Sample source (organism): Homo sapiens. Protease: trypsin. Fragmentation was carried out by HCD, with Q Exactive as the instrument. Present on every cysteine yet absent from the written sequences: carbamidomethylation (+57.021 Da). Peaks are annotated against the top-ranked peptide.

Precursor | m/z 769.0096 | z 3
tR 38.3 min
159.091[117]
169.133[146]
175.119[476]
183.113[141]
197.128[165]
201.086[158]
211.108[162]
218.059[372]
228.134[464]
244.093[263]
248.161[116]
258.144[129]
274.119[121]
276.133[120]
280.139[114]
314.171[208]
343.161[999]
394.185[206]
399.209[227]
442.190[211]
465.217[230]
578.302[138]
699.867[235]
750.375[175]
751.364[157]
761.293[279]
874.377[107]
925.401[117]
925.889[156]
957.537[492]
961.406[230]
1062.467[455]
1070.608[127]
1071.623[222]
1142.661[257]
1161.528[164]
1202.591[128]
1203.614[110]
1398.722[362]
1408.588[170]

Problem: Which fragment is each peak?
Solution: 343.16 -> b(3), 175.12 -> y(1), 228.13 -> b(2), 1062.47 -> y(9), 761.29 -> y(6), 244.09 -> internal-QD, 961.41 -> y(8), 399.21 -> y(3), 442.19 -> internal-PTGAD, 1408.59 -> y(12), 1161.53 -> y(10), 211.11 -> b(2)-NH3, 925.40 -> y(17)++, 874.38 -> y(7)

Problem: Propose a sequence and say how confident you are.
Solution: VQDIPTGADSCVTSLSCDSHR
Probability: 99%
Close rivals: -

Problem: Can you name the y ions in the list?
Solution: y1, y3, y6, y7, y8, y9, y10, y12 and y17.